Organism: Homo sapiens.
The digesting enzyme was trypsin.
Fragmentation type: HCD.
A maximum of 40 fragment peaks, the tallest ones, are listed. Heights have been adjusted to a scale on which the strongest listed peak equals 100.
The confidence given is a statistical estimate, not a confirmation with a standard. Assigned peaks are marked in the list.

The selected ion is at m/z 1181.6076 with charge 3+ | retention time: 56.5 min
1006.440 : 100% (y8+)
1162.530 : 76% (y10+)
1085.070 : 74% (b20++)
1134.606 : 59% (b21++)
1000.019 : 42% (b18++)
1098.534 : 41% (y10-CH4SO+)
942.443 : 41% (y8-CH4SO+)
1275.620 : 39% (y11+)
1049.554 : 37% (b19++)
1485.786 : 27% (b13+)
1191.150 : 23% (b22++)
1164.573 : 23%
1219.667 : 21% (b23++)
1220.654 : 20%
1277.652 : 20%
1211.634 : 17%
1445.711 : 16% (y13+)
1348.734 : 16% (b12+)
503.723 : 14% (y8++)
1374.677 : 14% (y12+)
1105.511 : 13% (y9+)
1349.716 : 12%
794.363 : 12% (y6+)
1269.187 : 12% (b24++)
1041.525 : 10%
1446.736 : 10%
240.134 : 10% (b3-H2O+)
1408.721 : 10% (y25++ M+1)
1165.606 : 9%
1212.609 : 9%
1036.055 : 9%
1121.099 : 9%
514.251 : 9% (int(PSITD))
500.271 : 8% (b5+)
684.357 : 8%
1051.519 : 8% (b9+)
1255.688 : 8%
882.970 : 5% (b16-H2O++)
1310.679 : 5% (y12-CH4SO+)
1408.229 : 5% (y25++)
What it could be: {"VSALEVEWHLLAHPSITDVAVIGVPDM[Oxidation]TWGQR": "90%"}
Theoretical neutral mass: 3541.8028 Da | Matched intensity: 82% | Protein's organism: Homo sapiens | Observed mass: 3541.801 Da | Order taken from the database: V1-E5, V6-E7, W8-H9, L10-A12, P14-D18, P25-D26, M27-R32